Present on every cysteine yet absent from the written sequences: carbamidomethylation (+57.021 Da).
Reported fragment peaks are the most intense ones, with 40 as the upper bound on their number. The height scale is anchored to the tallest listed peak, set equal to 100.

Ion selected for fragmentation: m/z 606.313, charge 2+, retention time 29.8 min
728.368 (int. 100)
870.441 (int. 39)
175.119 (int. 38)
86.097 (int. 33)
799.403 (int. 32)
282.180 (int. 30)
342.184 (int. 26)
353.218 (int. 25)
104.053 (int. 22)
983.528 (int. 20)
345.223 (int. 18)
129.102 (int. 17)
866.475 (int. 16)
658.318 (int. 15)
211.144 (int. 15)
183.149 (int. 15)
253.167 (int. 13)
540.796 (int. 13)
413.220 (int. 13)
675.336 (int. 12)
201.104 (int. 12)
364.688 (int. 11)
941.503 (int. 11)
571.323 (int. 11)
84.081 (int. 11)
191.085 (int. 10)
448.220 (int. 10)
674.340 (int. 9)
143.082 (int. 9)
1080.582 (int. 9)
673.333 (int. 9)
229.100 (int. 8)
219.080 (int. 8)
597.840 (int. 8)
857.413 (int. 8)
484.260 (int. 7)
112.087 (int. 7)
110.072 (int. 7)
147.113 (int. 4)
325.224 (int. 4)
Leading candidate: MPLAAPAAQADR 99%
Chemical formula: C51H86N16O16S; Explained intensity: 71%; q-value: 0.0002; Protein match: Cytochrome bc1 complex cytochrome c subunit (qcrC, Q0RFJ2); Precursor neutral mass: 1210.611 Da; Stretches of unproven order: P6-D11
Fragment assignments:
728.368  y7
870.441  y9
175.119  y1
86.097  imm. L/I
799.403  y8
282.180  int PLA
342.184  b3
353.218  int PLAA
104.053  imm. M
983.528  y10
211.144  int PL
183.149  int PL-CO
540.796  y11^2+
413.220  b4
201.104  a2
364.688  y7^2+
143.082  int AA
1080.582  y11
229.100  b2
484.260  b5
112.087  imm. R-NH3
Looks chimeric with: LRQELPEIGR/2 at m/z 605.85, with y3 345.223, y5 571.323, b7 866.475, y8 941.503

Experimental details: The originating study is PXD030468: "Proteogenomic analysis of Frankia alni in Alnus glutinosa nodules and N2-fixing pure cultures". The sample was obtained from Frankia alni. Recorded for this sample: strain: ACN14a. The digesting enzyme was trypsin. Which instrument? Q Exactive HF.